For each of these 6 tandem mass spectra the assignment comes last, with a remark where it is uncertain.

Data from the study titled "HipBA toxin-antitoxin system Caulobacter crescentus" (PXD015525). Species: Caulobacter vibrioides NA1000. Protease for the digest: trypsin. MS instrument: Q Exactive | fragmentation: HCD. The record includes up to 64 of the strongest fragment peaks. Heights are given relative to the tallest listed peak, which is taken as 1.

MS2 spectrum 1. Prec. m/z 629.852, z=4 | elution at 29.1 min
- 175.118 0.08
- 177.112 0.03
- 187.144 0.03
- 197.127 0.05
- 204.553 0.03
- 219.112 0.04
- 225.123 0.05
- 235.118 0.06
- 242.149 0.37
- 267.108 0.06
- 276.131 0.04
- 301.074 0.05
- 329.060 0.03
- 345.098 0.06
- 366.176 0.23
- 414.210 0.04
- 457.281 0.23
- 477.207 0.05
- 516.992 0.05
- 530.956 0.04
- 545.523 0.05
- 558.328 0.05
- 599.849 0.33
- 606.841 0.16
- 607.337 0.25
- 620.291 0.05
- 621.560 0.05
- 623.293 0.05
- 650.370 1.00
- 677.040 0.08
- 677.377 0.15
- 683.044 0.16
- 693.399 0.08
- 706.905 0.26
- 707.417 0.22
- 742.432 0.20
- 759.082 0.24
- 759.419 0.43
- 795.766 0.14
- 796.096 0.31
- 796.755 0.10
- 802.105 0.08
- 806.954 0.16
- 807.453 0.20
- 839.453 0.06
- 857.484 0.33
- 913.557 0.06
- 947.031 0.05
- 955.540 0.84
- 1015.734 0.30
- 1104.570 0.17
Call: LQVEHPVTEAITGIDLVREQIR (confidence 0.99)
Bond coverage: 11 of 21
Matched peaks:
mz,ion
175.118,y1
197.127,PV internal
225.123,b2-NH3
235.118,HP internal
242.149,b2
267.108,EH internal
366.176,VEH internal
414.210,REQ internal
457.281,y7++
599.849,y10++
650.370,y11++
683.044,y18+++
706.905,y12++
742.432,y13++
759.082,y20+++
759.419,y20+++ 13C
806.954,y14++
807.453,y14++ 13C
857.484,y15++
913.557,y7
947.031,y17-NH3++
955.540,y17++
1104.570,b10

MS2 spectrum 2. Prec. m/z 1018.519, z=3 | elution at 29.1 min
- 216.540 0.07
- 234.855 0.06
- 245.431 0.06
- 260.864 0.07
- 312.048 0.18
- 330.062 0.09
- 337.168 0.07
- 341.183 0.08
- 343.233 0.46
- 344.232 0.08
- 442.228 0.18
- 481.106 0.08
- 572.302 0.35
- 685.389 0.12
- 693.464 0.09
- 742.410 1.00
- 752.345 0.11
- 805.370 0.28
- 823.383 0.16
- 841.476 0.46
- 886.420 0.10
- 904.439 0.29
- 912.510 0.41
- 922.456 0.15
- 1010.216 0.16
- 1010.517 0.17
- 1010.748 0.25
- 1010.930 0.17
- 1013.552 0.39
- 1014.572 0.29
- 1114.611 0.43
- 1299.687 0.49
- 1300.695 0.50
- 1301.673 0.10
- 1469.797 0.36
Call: SGTLTYEAVFQTTNAGLGQTTAVGIGGDPVK (confidence 0.90)
Bond coverage: 13 of 30
Matched peaks:
mz,ion
341.183,b4-H2O
343.233,y3
442.228,b5-H2O
572.302,y6
685.389,y7
742.410,y8
752.345,b7
805.370,b8-H2O
823.383,b8
841.476,y9
904.439,b9-H2O
912.510,y10
922.456,b9
1013.552,y11
1114.611,y12
1299.687,y14
1300.695,y14 13C
1469.797,y16

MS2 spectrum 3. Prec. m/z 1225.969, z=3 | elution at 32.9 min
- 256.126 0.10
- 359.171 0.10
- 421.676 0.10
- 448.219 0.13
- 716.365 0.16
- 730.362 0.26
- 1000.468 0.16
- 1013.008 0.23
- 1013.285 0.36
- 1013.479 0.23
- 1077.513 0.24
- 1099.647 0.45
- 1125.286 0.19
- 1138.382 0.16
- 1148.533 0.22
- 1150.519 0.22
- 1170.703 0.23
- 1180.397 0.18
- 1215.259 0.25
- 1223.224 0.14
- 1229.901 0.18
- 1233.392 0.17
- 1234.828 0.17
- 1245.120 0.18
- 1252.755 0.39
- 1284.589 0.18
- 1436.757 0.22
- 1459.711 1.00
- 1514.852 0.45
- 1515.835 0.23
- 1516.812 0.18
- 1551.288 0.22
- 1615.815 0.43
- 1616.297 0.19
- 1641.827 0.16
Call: FTQAGAEVSALLGRIPSAVGYQPTLATEMGNLQER (confidence 0.60)
Matched peaks:
mz,ion
256.126,PSA internal
359.171,b3-H2O
448.219,b4
716.365,y6
730.362,y13++
1077.513,y9
1148.533,y10
1436.757,y27++
1459.711,y13
1514.852,b15
1641.827,y32-NH3++

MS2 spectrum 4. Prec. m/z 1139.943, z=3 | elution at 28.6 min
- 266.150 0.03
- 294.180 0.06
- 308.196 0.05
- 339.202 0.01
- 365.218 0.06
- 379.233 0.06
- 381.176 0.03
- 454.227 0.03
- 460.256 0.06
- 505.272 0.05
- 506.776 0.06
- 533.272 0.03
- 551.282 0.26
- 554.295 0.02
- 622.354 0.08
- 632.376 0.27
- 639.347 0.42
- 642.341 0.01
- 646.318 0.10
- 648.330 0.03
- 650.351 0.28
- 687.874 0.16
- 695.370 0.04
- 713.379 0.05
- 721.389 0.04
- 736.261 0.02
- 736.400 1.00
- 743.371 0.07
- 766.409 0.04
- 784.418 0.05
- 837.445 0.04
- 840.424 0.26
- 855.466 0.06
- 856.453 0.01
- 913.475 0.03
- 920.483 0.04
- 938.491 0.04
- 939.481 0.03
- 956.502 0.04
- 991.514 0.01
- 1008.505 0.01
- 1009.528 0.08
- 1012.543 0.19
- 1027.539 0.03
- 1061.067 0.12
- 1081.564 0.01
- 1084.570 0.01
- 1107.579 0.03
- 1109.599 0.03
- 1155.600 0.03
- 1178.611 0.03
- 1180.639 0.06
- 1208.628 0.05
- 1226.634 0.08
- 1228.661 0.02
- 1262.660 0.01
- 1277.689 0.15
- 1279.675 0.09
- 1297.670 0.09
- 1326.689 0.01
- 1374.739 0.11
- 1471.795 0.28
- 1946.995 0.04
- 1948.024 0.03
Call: TLADLQAAATAQAAPPLAGDVPPPPAPPADPAVAFK (confidence 0.90)
Bond coverage: 16 of 35
Matched peaks:
mz,ion
266.150,APP internal
294.180,y2
308.196,PPL internal
339.202,PLAG internal
365.218,y3
379.233,APPL internal
381.176,PPAD internal
454.227,PLAGD internal
460.256,PPPPA internal
506.776,y10++
551.282,PPLAGD internal
632.376,y6
639.347,y13++
642.341,b6
687.874,y14++
695.370,b7-H2O
713.379,b7
736.400,y15++
766.409,b8-H2O
784.418,b8
837.445,b9-H2O
938.491,b10-H2O
939.481,b10-NH3
956.502,b10
1009.528,b11-H2O
1012.543,y10
1027.539,b11
1061.067,y22++
1155.600,b12
1180.639,y12
1208.628,b13-H2O
1226.634,b13
1277.689,y13
1297.670,b14
1374.739,y14
1471.795,y15

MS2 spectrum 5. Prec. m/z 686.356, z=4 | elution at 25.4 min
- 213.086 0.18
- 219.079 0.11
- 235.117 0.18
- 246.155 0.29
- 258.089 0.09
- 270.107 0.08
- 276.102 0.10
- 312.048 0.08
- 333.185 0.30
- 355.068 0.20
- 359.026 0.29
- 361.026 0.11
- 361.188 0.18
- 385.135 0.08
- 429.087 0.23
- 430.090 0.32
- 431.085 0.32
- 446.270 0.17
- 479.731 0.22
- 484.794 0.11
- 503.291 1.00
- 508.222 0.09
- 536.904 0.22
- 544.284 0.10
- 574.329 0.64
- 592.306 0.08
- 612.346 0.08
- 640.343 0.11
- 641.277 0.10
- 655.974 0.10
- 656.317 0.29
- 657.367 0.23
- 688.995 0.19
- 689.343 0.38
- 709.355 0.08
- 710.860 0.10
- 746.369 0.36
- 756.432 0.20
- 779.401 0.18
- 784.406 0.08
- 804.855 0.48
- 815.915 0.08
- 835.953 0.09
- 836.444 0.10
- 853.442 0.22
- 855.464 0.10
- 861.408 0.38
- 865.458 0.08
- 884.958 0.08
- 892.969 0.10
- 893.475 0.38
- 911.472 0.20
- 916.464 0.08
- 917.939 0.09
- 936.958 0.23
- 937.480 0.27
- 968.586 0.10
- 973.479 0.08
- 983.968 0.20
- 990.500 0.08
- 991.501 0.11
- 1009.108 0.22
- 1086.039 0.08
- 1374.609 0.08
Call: KTQWLVNPTGRFEIGGPDGDAGLTGR (confidence 0.99)
Bond coverage: 14 of 25
Matched peaks:
mz,ion
270.107,GPD internal
333.185,y3
385.135,PDGD internal
446.270,y4
479.731,y10++
503.291,y5
544.284,b4
574.329,y6
640.343,b5-NH3
657.367,b5
689.343,y7
746.369,y8
756.432,b6
779.401,b13++
835.953,b14++
853.442,b7-NH3
855.464,b15-H2O++
861.408,y9
892.969,b16++
936.958,y19++
990.500,b18-NH3++

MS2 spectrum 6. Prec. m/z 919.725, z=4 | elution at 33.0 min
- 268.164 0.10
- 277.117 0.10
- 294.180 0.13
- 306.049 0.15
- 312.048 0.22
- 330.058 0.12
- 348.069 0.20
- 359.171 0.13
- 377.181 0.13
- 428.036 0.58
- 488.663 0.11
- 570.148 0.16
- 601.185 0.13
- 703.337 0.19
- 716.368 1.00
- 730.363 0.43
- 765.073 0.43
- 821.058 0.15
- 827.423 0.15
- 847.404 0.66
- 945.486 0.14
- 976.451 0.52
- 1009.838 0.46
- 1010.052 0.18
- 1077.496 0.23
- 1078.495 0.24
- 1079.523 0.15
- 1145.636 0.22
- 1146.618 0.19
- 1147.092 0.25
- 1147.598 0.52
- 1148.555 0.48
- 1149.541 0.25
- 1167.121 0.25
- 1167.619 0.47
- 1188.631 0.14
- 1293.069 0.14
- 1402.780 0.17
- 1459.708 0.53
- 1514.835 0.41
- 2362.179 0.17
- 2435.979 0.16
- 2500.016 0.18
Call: FTQAGAEVSALLGRIPSAVGYQPTLATEMGNLQER (confidence 0.90)
Bond coverage: 8 of 34
Matched peaks:
mz,ion
359.171,b3-H2O
377.181,b3
716.368,y6
730.363,y13++
847.404,y7
976.451,y8
1077.496,y9
1078.495,y9 13C
1188.631,b12
1459.708,y13
1514.835,b15